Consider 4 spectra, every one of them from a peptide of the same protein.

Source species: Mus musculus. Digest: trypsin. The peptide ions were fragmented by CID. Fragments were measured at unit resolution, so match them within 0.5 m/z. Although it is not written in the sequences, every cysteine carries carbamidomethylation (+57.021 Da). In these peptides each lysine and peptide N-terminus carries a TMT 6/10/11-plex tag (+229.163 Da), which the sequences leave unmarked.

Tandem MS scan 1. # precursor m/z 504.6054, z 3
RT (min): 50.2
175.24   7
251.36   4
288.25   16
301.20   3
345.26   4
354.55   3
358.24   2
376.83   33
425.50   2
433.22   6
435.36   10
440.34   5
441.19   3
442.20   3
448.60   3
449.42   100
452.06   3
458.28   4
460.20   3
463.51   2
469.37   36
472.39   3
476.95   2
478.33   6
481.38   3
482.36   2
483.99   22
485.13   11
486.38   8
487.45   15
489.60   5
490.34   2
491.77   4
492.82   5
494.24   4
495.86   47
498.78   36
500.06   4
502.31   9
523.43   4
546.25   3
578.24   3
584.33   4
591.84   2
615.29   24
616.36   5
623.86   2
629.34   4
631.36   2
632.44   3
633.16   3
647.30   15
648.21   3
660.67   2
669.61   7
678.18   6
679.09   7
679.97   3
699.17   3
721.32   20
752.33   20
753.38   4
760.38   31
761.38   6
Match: DSNTLHLPTER (prob. 0.99)
Assignments: y4 at 502.31, y5 at 615.29, y6 at 752.33, y6(2+) at 376.83, y7(2+) at 433.22, y8(2+) at 483.99, y10(2+) at 584.33, b1 at 345.26, b3 at 546.25, b4 at 647.30, b5 at 760.38, b6(2+) at 449.42, precursor-H2O(3+) at 498.78, y5 iso1 at 616.36, b4 iso1 at 648.21, y6 iso1 at 753.38, b5 iso1 at 761.38

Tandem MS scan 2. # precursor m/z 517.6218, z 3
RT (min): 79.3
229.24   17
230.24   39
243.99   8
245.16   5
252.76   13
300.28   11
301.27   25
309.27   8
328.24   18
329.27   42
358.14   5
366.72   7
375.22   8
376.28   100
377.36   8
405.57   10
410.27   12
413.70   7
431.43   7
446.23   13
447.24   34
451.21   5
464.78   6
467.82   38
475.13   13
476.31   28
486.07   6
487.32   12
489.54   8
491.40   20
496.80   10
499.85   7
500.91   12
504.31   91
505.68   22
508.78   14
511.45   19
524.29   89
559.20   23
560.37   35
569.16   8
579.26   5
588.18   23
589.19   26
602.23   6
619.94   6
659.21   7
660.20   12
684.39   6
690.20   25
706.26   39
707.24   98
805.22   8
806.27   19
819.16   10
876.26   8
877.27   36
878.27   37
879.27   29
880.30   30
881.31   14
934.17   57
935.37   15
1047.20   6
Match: TEVMEDLQK (prob. 0.99)
Assignments: y1 at 376.28, y2 at 504.31, y2(2+) at 252.76, y3(2+) at 309.27, y4(2+) at 366.72, y5(2+) at 431.43, y6(2+) at 496.80, b3 at 559.20, b4 at 690.20, b5 at 819.16, b5(2+) at 410.27, b6 at 934.17, b6(2+) at 467.82, b7(2+) at 524.29, b8(2+) at 588.18, y2-H2O at 486.07, b8-H2O(2+) at 579.26, y1 iso1 at 377.36

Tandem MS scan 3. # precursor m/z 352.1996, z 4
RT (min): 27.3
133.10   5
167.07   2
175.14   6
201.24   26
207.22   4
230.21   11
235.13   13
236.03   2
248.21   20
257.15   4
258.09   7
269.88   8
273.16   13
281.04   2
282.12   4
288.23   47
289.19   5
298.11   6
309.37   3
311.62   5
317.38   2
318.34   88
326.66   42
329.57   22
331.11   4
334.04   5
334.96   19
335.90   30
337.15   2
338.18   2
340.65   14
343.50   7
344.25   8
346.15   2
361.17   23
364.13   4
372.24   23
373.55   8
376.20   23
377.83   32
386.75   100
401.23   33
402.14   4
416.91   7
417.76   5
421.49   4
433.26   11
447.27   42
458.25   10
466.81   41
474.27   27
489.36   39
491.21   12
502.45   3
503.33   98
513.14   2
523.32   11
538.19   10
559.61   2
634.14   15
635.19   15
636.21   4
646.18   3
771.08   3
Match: MLCHPHIIR (prob. 0.99)
Assignments: y1 at 175.14, y2 at 288.23, y3 at 401.23, y3(2+) at 201.24, y4 at 538.19, y5(2+) at 318.34, y6(2+) at 386.75, y7(2+) at 466.81, y8(2+) at 523.32, b1 at 361.17, b2 at 474.27, b3 at 634.14, b6(2+) at 503.33, b6(3+) at 335.90, y3 iso1 at 402.14

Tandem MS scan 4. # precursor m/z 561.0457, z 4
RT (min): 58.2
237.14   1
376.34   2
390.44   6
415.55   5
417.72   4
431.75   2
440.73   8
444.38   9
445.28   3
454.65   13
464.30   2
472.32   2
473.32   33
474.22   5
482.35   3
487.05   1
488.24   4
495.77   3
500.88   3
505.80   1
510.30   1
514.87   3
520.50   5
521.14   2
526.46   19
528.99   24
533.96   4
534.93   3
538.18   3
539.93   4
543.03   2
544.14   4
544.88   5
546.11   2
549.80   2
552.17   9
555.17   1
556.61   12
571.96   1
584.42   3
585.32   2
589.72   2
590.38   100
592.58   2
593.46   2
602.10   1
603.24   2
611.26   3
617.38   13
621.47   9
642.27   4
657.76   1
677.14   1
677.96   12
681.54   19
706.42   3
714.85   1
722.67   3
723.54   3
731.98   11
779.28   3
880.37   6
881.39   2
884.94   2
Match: ELGIHPYGHQPTATTFSR (prob. 0.99)
Assignments: y5 at 611.26, y8 at 880.37, y8(2+) at 440.73, y13(2+) at 731.98, y16(3+) at 590.38, b3 at 528.99, b4 at 642.27, b5 at 779.28, b9(2+) at 617.38, b10(2+) at 681.54, b10(3+) at 454.65, a2 at 444.38, precursor-H2O(4+) at 556.61, y8 iso1 at 881.39

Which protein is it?
Serine/threonine-protein kinase SIK3 (Sik3, Q6P4S6).

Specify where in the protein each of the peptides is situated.
MLCHPHIIR (119-127), TEVMEDLQK (477-485), DSNTLHLPTER (656-666), ELGIHPYGHQPTATTFSR (1196-1213).

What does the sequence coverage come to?
Of 1369 residues, they cover 47 (3%).